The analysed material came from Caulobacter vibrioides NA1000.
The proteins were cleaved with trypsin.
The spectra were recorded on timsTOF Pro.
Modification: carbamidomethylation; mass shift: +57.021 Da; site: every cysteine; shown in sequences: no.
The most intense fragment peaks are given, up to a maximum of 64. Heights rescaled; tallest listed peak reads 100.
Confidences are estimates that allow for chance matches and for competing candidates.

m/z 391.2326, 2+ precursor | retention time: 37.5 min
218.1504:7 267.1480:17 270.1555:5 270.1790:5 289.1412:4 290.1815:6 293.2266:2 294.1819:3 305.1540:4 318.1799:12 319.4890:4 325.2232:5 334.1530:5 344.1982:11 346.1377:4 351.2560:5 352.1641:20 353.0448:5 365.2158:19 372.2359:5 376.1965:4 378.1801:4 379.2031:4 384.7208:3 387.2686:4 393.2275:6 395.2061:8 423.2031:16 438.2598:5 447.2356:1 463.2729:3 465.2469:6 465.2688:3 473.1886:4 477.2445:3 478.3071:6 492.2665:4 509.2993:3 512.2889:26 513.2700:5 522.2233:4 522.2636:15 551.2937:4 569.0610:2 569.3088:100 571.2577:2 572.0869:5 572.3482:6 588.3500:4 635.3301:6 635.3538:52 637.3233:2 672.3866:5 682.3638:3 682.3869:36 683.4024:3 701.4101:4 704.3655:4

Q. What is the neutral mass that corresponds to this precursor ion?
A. By the relation M = (m/z − 1.00728) × 2, M is 780.451 Da.

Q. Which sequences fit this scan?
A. VLGFFAK
Chance of being right: 0.99

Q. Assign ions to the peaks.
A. y2 (218.1504), b3 (270.1790), internal LGF (318.1799), internal GFF (352.1641), y3 (365.2158), internal GFFA (423.2031), internal LGFF (465.2469), y4 (512.2889), y5 (569.3088), b6 (635.3538), y6 (682.3869)